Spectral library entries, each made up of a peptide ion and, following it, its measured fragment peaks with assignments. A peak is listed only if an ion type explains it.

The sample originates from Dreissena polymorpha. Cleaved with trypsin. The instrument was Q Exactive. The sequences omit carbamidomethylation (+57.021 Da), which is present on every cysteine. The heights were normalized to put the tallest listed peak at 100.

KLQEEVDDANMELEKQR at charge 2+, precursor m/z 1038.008
{175.118, 42} y1
{258.107, 13} internal QE
{303.176, 15} y2
{352.232, 16} b3-H2O
{370.242, 17} b3
{387.150, 15} internal QEE
{431.271, 32} y3
{499.284, 12} b4
{560.315, 21} y4
{628.328, 16} b5
{673.399, 35} y5
{727.403, 23} b6
{802.440, 22} y6
{842.428, 31} b7
{908.410, 15} y15-H2O²⁺
{908.900, 34} y15-NH3²⁺
{917.424, 22} y15²⁺
{933.477, 20} y7
{957.456, 28} b8
{973.955, 12} y16²⁺
{974.459, 16} y16²⁺ M+1
{1028.992, 25} precursor-H2O²⁺
{1029.493, 71} precursor-NH3²⁺
{1047.523, 36} y8
{1118.560, 76} y9
{1233.584, 65} y10
{1331.585, 14} y11-NH3
{1348.612, 100} y11
{1447.677, 71} y12
{1576.715, 40} y13
{1705.768, 45} y14
{1816.808, 15} y15-NH3
{1833.835, 12} y15
{1946.903, 13} y16
How sure: 99%

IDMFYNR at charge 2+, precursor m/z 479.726
{86.097, 100} Imm-L/I
{104.053, 12} Imm-M
{120.081, 9} Imm-F
{136.076, 10} Imm-Y
{158.093, 2} y1-NH3
{175.119, 10} y1
{201.123, 11} a2
{229.117, 11} b2
{272.135, 4} y2-NH3
{289.162, 2} y2
{435.200, 2} y3-NH3
{452.225, 8} y3
{599.294, 11} y4
{730.334, 19} y5
{845.359, 13} y6
How sure: 99%

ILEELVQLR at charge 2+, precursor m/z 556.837
{86.097, 100} Imm-L/I
{175.119, 21} y1
{199.181, 43} a2
{215.140, 4} internal LE-CO
{227.176, 17} b2
{243.133, 8} internal LE
{372.178, 5} internal LEE
{416.261, 12} y3
{515.330, 14} y4
{628.412, 15} y5
{757.456, 23} y6
{886.499, 61} y7
{999.583, 15} y8
How sure: 99%

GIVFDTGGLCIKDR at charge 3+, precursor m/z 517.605
{120.081, 100} Imm-F
{143.118, 93} a2
{171.113, 47} b2
{175.119, 63} y1
{263.102, 16} internal FD
{270.180, 11} b3
{418.240, 15} y3
{459.745, 22} y8²⁺
{510.269, 35} y9²⁺
{531.330, 12} y4
{567.783, 28} y10²⁺
{641.316, 20} y11²⁺
{691.355, 40} y5
{861.461, 19} y7
{918.482, 40} y8
{1019.531, 27} y9
{1134.557, 23} y10
How sure: 99%